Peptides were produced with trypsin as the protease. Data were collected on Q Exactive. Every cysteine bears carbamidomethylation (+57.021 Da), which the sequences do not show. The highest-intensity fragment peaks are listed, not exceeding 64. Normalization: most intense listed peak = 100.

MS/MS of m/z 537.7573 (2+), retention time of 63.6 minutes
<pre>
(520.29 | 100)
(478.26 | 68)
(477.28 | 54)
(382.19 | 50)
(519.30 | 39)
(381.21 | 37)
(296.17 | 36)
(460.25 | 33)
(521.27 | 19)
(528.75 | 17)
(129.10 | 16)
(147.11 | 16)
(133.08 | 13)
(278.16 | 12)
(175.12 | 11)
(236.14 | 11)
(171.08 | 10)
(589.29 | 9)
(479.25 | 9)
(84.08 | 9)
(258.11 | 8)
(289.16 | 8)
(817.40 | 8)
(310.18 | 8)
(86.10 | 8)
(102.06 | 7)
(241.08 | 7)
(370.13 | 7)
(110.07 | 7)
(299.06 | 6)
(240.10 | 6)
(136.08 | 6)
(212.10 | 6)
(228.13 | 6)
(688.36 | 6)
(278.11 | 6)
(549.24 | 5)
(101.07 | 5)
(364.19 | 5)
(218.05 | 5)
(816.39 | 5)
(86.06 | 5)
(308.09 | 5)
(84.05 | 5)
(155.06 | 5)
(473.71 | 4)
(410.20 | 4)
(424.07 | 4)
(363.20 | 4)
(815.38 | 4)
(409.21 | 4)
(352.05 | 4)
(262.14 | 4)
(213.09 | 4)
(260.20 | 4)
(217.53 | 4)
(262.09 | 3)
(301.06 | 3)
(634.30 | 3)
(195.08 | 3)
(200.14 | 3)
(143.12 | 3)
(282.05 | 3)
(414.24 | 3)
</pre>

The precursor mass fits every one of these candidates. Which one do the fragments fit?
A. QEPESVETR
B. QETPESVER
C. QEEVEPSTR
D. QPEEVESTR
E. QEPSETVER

(C)

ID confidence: near certain
Peaks accounted for:
84.05 → Imm-E-H2O
101.07 → a1+
102.06 → Imm-E
175.12 → y1+
240.10 → b2-H2O+
241.08 → b2-NH3+
258.11 → b2+
363.20 → y3+
370.13 → b3-NH3+
409.21 → y7++
460.25 → y4+
528.75 → prec-H2O++
589.29 → y5+
688.36 → y6+
817.40 → y7+